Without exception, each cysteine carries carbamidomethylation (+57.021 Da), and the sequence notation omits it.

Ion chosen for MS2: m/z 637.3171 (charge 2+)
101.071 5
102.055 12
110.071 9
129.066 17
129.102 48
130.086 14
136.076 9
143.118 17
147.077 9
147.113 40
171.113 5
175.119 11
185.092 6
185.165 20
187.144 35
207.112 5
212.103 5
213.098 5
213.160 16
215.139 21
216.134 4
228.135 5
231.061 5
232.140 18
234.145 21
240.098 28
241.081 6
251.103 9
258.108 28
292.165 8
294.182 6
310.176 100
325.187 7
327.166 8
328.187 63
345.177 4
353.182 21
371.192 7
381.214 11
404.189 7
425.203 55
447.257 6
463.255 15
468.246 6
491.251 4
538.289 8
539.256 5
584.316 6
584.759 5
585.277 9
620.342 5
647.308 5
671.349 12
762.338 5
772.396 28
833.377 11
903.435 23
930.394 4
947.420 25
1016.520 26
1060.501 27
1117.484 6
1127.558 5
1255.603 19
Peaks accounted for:
101.071	Imm-Q
102.055	a1
110.071	Imm-H
129.102	y1-H2O
130.086	y1-NH3
147.113	y1
216.134	y2-H2O
234.145	y2
240.098	b2-H2O
241.081	b2-NH3
258.108	b2
353.182	b3-H2O
371.192	b3
447.257	y4
584.316	y5
671.349	y6
772.396	y7
903.435	y8
1016.520	y9
1127.558	y10-NH3
Peptide candidates:
  EQLMTSHNVSK - 90%
PTMs: none; Formula: C52H88N16O19S; Monoisotopic mass: 1272.6132 Da; Precursor error: +5.0 ppm; Source protein: Secretagogin (Scgn, Q91WD9); Position in protein: 64-74

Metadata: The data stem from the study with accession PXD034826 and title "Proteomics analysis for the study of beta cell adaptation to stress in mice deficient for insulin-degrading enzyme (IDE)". Sample from Mus musculus. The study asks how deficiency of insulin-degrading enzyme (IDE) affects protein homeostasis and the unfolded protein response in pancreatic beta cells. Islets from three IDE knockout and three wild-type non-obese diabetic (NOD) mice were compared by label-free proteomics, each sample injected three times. Conditions of this sample: strain: NOD; material: pancreatic islets. Digestion of the proteins employed trypsin. The instrument used was timsTOF. Fragments with a clear isotope pattern were recalculated as singly charged ions.